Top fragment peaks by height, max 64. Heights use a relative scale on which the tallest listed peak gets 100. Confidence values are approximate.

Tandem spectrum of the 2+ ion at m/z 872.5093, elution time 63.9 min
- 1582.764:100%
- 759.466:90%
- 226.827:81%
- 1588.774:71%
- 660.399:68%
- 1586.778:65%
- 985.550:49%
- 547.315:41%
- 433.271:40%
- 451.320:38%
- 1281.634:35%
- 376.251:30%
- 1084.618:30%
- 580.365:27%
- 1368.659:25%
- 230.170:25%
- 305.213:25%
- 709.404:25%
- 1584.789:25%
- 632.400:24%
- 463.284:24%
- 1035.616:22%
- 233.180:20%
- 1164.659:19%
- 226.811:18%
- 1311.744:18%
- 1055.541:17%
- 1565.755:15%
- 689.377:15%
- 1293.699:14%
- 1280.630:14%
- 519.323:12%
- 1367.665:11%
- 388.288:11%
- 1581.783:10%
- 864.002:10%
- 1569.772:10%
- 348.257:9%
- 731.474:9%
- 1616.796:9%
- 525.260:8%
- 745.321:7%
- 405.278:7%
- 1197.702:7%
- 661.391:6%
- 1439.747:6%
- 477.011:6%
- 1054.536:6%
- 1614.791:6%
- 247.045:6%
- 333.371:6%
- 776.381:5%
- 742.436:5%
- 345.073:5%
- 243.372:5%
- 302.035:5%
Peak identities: y1 at 451.32, y2 at 580.37, y3 at 709.40, y5 at 985.55, y6 at 1084.62, y7 at 1197.70, y8 at 1311.74, b1 at 433.27, b2 at 547.32, b3 at 660.40, b4 at 759.47, b6 at 1035.62, b7 at 1164.66, b8 at 1293.70, b4-NH3 at 742.44, a1 at 405.28, a2 at 519.32, a3 at 632.40, a4 at 731.47, parent-NH3^2 at 864.00, whole tag at 305.21
Best candidate: [TMTpro]-QNIVLYEEK[TMTpro] - 0.99
Calculated mass: 1743.0064 Da
Precursor error: -1.3 ppm
Protein match: Ribonuclease G (cafA, Q6MGS1)
Protein's organism: Bdellovibrio bacteriovorus
Order not shown by the fragments: L5-Y6
Likely also present: [TMTpro]-ASPEYQSMSALVR, charge 2, m/z 871.96; its peaks: b2 at 463.28, b4 at 689.38, y9 at 1054.54, y11 at 1280.63, y12 at 1367.67

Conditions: The analysed material came from Bdellovibrio bacteriovorus HD100. Conditions of this sample: strain: HD100 and K-12 MG1655; material: cell pellet; genotype: wild type; medium: Ca/HEPES buffer. Peptides were produced with trypsin as the protease. Instrument used: Orbitrap Fusion Lumos.